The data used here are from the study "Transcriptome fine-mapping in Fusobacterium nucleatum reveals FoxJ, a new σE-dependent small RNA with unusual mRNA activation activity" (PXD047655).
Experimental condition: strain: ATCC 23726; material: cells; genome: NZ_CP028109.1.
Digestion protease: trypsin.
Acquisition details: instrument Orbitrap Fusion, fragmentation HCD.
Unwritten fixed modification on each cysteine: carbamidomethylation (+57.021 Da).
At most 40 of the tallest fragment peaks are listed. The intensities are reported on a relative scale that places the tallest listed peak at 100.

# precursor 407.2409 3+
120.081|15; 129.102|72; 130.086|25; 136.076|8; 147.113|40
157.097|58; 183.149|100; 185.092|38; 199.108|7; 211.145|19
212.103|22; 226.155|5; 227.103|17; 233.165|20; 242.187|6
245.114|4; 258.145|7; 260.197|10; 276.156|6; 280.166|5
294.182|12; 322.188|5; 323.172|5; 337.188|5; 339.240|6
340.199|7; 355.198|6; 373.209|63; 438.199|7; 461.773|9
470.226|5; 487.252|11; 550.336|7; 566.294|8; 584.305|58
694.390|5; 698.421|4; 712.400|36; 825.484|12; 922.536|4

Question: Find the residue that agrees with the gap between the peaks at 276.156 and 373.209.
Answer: Gap 97.053: proline (P), residue mass 97.053.

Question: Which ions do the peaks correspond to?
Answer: 147.113 y1 +K, 276.156 y2 +E, 373.209 y3 +P, 487.252 y4 +N, 584.305 y5 +P, 712.400 y6 +K, 825.484 y7 +I, 922.536 y8 +P, 461.773 y8++, 185.092 b2 +SP, 129.102 y1-H2O, 130.086 y1-NH3, 258.145 y2-H2O, 355.198 y3-H2O, 470.226 y4-NH3, 566.294 y5-H2O, 694.390 y6-H2O, 280.166 b3-H2O, 157.097 a2, 183.149 internal PI-CO, 199.108 internal PE-CO, 211.145 internal PI, 212.103 internal PN, 226.155 internal KP, 227.103 internal PE, 242.187 internal IK, 339.240 internal PIK, 340.199 internal KPN, 438.199 internal PNPE, 550.336 internal PIKPN

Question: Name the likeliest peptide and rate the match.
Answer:
1. SPIPIKPNPEK, confident

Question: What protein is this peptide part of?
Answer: Molybdate ABC transporter substrate-binding protein (HMPREF0397_0574, D5RBI9), residues 226 to 236.

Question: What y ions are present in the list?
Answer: y1, y2, y3, y4, y5, y6, y7 and y8.

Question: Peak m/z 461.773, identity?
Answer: The peak at m/z 461.773 is assigned to y8++, which represents the last 8 residues (PIKPNPEK), charge 2+.

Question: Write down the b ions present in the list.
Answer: b2.